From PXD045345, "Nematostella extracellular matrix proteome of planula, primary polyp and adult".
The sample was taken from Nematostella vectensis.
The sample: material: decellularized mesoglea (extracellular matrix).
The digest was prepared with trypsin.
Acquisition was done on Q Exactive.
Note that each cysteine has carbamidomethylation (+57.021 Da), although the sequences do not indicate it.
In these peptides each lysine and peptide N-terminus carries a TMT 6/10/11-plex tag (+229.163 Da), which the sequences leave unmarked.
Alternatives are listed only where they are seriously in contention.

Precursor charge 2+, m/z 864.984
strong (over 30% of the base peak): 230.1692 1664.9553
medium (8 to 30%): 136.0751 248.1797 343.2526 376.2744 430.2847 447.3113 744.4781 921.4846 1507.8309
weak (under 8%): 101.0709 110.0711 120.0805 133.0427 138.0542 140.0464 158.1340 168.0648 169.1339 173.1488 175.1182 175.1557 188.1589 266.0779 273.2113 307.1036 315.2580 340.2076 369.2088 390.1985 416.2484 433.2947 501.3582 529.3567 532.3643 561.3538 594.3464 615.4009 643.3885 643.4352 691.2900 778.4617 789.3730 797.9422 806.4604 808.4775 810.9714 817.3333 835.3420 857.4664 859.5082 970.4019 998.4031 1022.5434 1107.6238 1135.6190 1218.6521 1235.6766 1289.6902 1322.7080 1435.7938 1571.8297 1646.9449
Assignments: 136.08 = Imm-Y; 230.17 = intact tag; 315.26 = a_1; 343.25 = b_1; 376.27 = y_1; 430.28 = b_2; 447.31 = y_2; 501.36 = a_3; 529.36 = b_3; 594.35 = y_3; 643.44 = y_4-CH4SO; 744.48 = y_5-CH4SO; 778.46 = a_5; 806.46 = b_5; 808.48 = y_5; 859.51 = y_6-CH4SO; 921.48 = b_6; 1107.62 = a_8; 1135.62 = b_8; 1218.65 = b_9-CH4SO; 1235.68 = y_9-CH4SO; 1289.69 = b_10-CH4SO; 1322.71 = y_10-CH4SO
Best match: LSVNYDTLM[Oxidation]AK
Estimated probability: 0.99
Modified residues: oxidation on M9 | Theoretical neutral mass: 1727.9534 Da | Share of listed intensity explained: 44% | Bond coverage: 8 of 10 | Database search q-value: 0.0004 | Protein: Band 7 domain-containing protein (NEMVEDRAFT_v1g231988, A7RM36) | Location: 2689-2699 | Species: Nematostella vectensis